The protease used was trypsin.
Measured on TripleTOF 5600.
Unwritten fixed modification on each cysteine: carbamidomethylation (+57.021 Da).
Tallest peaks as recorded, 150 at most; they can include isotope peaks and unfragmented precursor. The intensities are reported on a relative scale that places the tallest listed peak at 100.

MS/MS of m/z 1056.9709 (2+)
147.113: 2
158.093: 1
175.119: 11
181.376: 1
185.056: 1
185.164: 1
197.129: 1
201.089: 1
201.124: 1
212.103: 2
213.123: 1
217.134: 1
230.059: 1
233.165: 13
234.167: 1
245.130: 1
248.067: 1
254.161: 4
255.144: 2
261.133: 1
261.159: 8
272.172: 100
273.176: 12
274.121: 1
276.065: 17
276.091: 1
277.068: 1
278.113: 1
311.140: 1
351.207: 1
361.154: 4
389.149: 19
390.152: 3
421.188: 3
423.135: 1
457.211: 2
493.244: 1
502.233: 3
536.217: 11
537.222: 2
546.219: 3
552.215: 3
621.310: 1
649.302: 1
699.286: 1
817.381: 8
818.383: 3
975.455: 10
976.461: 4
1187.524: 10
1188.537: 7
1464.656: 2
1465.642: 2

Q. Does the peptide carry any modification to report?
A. Modifications to report: none.

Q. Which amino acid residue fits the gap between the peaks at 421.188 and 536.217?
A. The gap is 115.029, which matches aspartate (D), residue mass 115.027.

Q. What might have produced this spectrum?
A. FICDIYNPDGTPFEGDPR 99%

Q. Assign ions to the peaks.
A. 158.093 -> y1-NH3; 175.119 -> y1; 212.103 -> int NP; 217.134 -> int PF-CO; 233.165 -> a2; 234.167 -> a2 iso1; 245.130 -> int PF; 254.161 -> y2-H2O; 255.144 -> y2-NH3; 261.159 -> b2; 272.172 -> y2; 273.176 -> y2 iso1; 274.121 -> int IC; 276.065 -> int CD; 277.068 -> int CD iso1; 278.113 -> int YN; 389.149 -> int ICD; 390.152 -> int ICD iso1; 421.188 -> b3; 502.233 -> int ICDI; 536.217 -> b4; 537.222 -> b4 iso1; 546.219 -> int PFEGD; 552.215 -> int CDIY; 621.310 -> a5; 649.302 -> b5; 817.381 -> y7; 818.383 -> y7 iso1; 975.455 -> y9; 976.461 -> y9 iso1; 1187.524 -> y11; 1188.537 -> y11 iso1; 1464.656 -> y13

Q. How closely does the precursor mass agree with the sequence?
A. The m/z calculates to 1056.9702, so the error is +0.7 ppm.